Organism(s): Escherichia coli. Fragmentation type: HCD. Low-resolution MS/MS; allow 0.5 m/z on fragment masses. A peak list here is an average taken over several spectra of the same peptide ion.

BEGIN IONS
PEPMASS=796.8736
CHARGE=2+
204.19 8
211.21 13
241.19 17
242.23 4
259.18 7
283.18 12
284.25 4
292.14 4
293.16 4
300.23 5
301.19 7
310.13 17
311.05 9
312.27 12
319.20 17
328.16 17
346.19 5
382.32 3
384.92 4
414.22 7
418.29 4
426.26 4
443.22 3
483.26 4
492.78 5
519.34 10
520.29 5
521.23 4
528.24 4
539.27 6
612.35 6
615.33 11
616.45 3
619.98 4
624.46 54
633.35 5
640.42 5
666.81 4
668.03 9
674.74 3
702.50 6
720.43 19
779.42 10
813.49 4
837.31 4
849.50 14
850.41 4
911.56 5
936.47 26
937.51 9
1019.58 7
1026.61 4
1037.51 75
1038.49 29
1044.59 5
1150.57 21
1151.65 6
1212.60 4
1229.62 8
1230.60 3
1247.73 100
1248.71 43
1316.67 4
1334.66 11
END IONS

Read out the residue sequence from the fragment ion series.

The precursor, m/z 796.8736 with charge state 2+, has neutral mass 1591.733 Da.

The y ions, taken from the C-terminus, build up from water plus a proton (19.018):
y2 204.19: +185.17 = a gap (could be A + N, or G + K/Q, in either order)
y3 319.20: +115.01 = D
y4 418.29: +99.09 = V
y5 519.34: +101.05 = T
y6 633.35: +114.01 = N
y7 720.43: +87.08 = S
y8 849.50: +129.07 = E
y9 936.47: +86.97 = S
y10 1037.51: +101.04 = T
y11 1150.57: +113.06 = L/I
y12 1247.73: +97.16 = P
y13 1334.66: +86.93 = S
How far from the last y ion to MH+? 258.08 = a mass that would fit E + E

In the b series, reading runs from the N-terminus and begins at a proton (1.007):
b? 259.18: +258.17 = a mass that would fit E + E
b? 346.19: +87.01 = S
b? 443.22: +97.03 = P

These singly charged ions give only part of the sequence: <258.17>SPLTSESNTVD<185.17>. I and L are not distinguished.

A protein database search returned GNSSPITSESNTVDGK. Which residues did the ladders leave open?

GNS accounts for the 258.17 gap (calc. 258.096).
GK accounts for the 185.17 gap (calc. 185.116).
The peptide's calculated mass is 1591.733 Da.

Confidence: confident, 99%
Matched peaks:
y2: 204.19
b3-H2O: 241.19
b3: 259.18
y3-H2O: 301.19
y3: 319.20
b4-H2O: 328.16
b4: 346.19
y4: 418.29
b5-NH3: 426.26
b5: 443.22
y5: 519.34
a6: 528.24
b6-NH3: 539.27
y6-H2O or y12-H2O++: 615.33
y12++: 624.46
y6: 633.35
b7-NH3: 640.42
y13++: 668.03
y7: 720.43
y8: 849.50
y8 M+1: 850.41
y9: 936.47
y9 M+1: 937.51
y10-H2O: 1019.58
y10: 1037.51
y10 M+1: 1038.49
y11: 1150.57
y11 M+1: 1151.65
y12-H2O: 1229.62
y12: 1247.73
y12 M+1: 1248.71
y13-H2O: 1316.67
y13: 1334.66